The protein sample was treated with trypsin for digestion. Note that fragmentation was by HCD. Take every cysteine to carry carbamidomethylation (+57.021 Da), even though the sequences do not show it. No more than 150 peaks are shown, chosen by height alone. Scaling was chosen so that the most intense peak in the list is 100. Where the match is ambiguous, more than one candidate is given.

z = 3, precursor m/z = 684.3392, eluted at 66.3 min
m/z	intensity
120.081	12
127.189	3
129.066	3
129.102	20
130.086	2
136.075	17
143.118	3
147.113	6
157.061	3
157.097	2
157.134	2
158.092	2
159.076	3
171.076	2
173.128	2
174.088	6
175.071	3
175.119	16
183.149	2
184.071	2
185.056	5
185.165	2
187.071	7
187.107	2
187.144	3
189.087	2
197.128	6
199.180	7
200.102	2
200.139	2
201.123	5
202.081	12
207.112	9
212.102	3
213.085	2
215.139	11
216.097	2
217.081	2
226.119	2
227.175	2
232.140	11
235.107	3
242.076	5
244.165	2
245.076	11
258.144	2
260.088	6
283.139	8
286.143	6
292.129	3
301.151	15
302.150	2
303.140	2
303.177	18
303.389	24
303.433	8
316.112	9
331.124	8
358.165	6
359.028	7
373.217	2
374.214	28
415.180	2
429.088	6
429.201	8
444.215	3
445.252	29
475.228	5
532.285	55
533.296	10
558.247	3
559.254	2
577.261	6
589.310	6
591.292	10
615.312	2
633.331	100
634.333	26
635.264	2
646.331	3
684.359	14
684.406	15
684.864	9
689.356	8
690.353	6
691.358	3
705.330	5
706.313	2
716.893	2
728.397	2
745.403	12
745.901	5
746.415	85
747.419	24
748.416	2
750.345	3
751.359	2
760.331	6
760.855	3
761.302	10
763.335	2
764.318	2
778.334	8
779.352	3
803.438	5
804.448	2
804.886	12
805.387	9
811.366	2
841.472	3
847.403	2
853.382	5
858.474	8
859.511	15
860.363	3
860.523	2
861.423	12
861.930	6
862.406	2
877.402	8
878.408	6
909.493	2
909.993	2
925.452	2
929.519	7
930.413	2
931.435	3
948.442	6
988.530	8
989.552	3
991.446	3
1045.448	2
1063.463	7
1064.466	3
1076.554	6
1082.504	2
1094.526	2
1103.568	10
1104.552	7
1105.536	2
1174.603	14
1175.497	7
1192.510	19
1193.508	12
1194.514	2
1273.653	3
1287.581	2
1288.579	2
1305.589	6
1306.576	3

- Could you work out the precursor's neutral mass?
  Taking the proton mass 1.00728 off the m/z and then multiplying by 3 gives 2049.996 Da.

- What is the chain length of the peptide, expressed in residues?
  Its length is 21 residues.

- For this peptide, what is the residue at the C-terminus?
  Arginine, R.

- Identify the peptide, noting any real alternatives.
  NSVGAEGYVADEIITSAAGAR
Certainty: high

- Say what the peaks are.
  175.12	y1
303.18	y3
374.21	y4
445.25	y5
532.29	y6
633.33	y7
746.42	y8
988.53	y10
1103.57	y11
1174.60	y12
1273.65	y13
925.45	y19^2+
202.08	b2
301.15	b3
358.17	b4
429.20	b5
558.25	b6
778.33	b8
877.40	b9
948.44	b10
1063.46	b11
1192.51	b12
1305.59	b13
158.09	y1-17
615.31	y7-18
728.40	y8-18
184.07	b2-18
185.06	b2-17
283.14	b3-18
760.33	b8-18
761.30	b8-17
860.36	b9-17
1045.45	b11-18
1175.50	b12-17
1287.58	b13-18
1288.58	b13-17
174.09	a2
129.07	int. GA
129.10	int. VG-28
157.10	int. VG
159.08	int. SA
171.08	int. TS-18
187.07	int. EG
187.11	int. SV
187.14	int. IT-28
189.09	int. TS
197.13	int. IT-18
199.18	int. II-28
200.10	int. AAG
215.14	int. IT
217.08	int. DE-28
227.18	int. II
245.08	int. DE
316.11	int. ADE
415.18	int. VADE
136.08	Y immonium
634.33	y7 isotope
747.42	y8 isotope
748.42	y8 2nd isotope
878.41	b9 isotope
1064.47	b11 isotope
1193.51	b12 isotope
1194.51	b12 2nd isotope